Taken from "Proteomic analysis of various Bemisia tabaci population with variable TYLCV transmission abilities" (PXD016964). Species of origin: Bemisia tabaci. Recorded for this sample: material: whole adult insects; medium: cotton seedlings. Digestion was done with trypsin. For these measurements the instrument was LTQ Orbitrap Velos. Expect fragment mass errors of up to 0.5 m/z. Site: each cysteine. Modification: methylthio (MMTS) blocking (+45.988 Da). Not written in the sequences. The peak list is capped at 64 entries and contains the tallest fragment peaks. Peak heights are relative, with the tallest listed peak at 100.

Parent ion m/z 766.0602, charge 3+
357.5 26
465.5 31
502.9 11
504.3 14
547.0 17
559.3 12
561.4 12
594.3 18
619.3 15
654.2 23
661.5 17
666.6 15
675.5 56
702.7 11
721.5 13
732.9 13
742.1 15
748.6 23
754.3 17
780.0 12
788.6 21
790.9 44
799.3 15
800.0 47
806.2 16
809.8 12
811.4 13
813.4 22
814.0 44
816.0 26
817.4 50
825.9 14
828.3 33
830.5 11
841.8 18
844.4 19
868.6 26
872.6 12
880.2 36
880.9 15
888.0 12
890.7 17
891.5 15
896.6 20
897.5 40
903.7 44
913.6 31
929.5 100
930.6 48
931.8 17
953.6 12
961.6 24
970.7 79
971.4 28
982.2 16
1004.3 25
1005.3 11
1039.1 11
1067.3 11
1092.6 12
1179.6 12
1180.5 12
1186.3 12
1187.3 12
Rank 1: HFTFLDNELSYPTGLGFPLK
How sure: high, 99%
Chemical formula: C110H158N24O30 | Calculated mass: 2295.1576 Da | Mass error: +0.5 ppm | Intensity explained: 36% | Cleavages seen: 9 of 19 | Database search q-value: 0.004
Interpreted peaks: 465.5 y9^2, 502.9 b8^2, 504.3 y4, 547.0 y10^2, 559.3 b9^2, 561.4 y5, 675.5 b11-H2O^2, 732.9 b12^2, 825.9 y15^2, 868.6 b15^2, 888.0 b16-H2O^2, 929.5 y9, 930.6 y9 13C, 961.6 b17-H2O^2, 970.7 b17^2, 1004.3 b8, 1005.3 b8 13C, 1092.6 y10, 1179.6 y11